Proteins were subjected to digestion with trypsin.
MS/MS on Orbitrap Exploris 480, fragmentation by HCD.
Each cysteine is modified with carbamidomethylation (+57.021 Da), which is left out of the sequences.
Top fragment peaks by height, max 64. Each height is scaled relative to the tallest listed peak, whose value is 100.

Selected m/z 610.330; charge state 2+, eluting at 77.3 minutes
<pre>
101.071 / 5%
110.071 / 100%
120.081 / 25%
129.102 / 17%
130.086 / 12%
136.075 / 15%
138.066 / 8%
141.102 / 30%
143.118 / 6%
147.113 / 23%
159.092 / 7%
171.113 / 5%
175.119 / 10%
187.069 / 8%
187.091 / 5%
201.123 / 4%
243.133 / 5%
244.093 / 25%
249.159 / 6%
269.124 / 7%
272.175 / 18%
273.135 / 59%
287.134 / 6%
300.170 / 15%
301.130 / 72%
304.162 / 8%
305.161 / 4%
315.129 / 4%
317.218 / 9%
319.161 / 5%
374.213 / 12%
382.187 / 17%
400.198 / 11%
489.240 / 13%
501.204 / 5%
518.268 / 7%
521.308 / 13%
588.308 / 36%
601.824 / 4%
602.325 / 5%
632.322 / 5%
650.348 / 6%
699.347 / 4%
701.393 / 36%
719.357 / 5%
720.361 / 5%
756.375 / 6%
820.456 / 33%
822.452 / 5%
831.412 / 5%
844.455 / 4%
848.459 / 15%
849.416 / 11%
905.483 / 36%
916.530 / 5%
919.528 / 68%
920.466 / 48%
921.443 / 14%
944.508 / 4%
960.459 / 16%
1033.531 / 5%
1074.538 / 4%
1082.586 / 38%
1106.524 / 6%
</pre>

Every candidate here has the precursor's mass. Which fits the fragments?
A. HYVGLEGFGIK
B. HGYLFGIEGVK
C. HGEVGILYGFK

HYVGLEGFGIK (A). Matches among the b and y ions: 12 for A, 2 for B and 2 for C.

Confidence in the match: secure
Peak annotations: imm. H 110.071, imm. F 120.081, y1-H2O 129.102, y1-NH3 130.086, imm. Y 136.075, internal-GL-CO 143.118, y1 147.113, internal-GL 171.113, internal-LE 243.133, a2 273.135, b2 301.130, y3 317.218, b3-H2O 382.187, b3 400.198, y5 521.308, y6 650.348, b6 699.347, b7 756.375, y8 820.456, y9 919.528, b9 960.459, y10 1082.586
Apparently also in the isolation window: ADGAGFIVDAAGR, charge 2, m/z 610.31; its peaks: y1 175.119, b3 244.093, b4 315.129, y4 374.213, y5 489.240, y6 588.308, y7 701.393, y8 848.459, y9 905.483